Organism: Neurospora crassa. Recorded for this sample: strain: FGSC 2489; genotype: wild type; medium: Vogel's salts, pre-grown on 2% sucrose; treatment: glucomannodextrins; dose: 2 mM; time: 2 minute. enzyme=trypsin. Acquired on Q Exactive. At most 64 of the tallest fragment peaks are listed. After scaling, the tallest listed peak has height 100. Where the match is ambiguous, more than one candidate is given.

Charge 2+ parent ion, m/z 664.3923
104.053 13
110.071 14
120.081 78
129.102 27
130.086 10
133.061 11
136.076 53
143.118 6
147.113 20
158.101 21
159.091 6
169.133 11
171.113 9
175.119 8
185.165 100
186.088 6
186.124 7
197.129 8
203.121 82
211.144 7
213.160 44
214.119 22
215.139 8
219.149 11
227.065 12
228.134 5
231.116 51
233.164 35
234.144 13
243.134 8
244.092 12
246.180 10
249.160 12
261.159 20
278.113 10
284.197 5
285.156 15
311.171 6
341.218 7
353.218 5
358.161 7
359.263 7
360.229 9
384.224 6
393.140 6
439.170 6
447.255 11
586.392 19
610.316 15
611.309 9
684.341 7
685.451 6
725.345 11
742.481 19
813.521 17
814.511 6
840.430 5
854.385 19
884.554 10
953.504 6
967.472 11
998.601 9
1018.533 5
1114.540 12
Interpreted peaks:
immonium M	104.053
y1-18	129.102
y1-17	130.086
y1	147.113
a2	203.121
int GVG	214.119
int AGV	228.134
b2	231.116
y2	246.180
int GLI	284.197
int VNA	285.156
int GGLI	341.218
y3	359.263
int VVNA	384.224
y6	586.392
y7	685.451
y8	742.481
y9	813.521
y10	884.554
y11	998.601
Sequence: MVVNAAGVGGLIVK
Probability: 99%
Modifications: none | Formula: C59H106N16O16S | Calculated mass: 1326.7693 Da | Error: +0.5 ppm | Share of listed intensity explained: 35% | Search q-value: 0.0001 | Species: Neurospora crassa | Stretches of unproven order: M1-V2, G9-L11